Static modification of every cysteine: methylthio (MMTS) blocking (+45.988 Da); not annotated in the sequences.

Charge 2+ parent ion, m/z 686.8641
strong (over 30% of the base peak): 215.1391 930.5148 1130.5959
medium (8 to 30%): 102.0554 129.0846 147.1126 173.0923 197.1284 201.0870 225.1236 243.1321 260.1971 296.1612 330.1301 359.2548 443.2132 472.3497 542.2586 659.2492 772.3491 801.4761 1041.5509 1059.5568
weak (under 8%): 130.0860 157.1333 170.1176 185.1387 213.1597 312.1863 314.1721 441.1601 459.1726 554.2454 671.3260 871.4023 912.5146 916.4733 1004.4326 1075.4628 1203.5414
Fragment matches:
215.1391 a2
1130.5959 y10
930.5148 y8
201.0870 int. AE
801.4761 y7
1059.5568 y9
243.1321 b2
260.1971 y2
147.1126 y1
102.0554 a1
472.3497 y4
173.0923 int. AE-CO
296.1612 b3-H2O
443.2132 b4
330.1301 int. AEE
1041.5509 y9-H2O
225.1236 b2-H2O
459.1726 int. EDDV
554.2454 b5-H2O
130.0860 y1-NH3
314.1721 b3
213.1597 int. VL
Rank 1: EIAEEDDVLVLK - 99%
Modified residues: none
Share of listed intensity explained: 74%
Bond coverage: 7 of 11
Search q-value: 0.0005
Precursor neutral mass: 1371.714 Da
Specificity: one end was not made by the enzyme
Residues whose order the peaks leave open: E1-I2, D6-V8, L9-V10

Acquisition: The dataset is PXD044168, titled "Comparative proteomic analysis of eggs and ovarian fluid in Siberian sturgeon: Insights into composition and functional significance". The sample originates from Acipenser baerii. The sample was digested using trypsin. Tandem mass spectra were obtained on Orbitrap Exploris 480.